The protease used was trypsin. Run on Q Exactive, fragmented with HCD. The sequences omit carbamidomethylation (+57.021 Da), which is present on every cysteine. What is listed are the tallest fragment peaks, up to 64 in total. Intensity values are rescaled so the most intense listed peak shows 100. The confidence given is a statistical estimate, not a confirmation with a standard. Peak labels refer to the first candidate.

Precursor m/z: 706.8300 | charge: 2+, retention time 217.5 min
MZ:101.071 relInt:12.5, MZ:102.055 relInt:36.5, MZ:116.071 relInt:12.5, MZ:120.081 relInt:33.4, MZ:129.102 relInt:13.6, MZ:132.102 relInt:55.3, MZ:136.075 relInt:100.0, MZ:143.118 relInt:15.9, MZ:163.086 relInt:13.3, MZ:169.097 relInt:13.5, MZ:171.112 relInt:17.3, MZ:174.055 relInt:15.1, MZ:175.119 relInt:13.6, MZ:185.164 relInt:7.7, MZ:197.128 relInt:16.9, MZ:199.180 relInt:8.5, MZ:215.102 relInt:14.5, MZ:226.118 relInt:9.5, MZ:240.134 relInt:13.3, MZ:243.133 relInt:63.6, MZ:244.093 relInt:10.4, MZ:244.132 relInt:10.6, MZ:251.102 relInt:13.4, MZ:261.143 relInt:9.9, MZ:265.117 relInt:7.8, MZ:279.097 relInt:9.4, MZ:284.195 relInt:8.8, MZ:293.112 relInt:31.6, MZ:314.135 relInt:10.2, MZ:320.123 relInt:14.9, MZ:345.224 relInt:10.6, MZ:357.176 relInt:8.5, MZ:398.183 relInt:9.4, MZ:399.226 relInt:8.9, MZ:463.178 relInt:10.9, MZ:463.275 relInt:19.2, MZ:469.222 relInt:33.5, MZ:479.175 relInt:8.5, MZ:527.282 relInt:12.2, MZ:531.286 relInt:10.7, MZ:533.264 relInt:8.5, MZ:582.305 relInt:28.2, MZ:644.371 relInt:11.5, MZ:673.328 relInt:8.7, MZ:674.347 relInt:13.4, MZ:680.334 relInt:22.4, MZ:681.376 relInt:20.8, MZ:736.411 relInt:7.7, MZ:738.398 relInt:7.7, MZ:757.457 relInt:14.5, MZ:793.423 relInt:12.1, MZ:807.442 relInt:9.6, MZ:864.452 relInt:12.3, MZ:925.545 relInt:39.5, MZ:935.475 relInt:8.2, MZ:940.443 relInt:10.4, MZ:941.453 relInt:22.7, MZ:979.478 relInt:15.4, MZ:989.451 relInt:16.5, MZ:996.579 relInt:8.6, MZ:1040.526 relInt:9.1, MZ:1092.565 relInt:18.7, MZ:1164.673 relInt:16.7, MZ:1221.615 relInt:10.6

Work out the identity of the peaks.
  132.102 y1 +L
  261.143 y2 +E
  171.112 b2 +GL
  284.195 b3 +I
  399.226 b4 +D
  527.282 b5 +Q
  674.347 b6 +F
  989.451 b9 +EAD
  243.133 y2-18
  143.118 a2
  357.176 internal IDQ
  463.178 internal FEAD
  479.175 internal EADY
  101.071 Q immonium
  102.055 E immonium
  120.081 F immonium
  136.075 Y immonium

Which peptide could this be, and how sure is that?
GLIDQFEADYEL (confident)

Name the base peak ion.
The ion Y immonium gives the peak at m/z 136.075; it corresponds to the immonium ion of tyrosine.

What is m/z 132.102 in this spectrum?
It is y1 at m/z 132.102: the last residue (L), charge 1+.

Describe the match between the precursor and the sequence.
The m/z calculates to 706.8326, so the error is -3.7 ppm.

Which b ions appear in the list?
b2, b3, b4, b5, b6 and b9.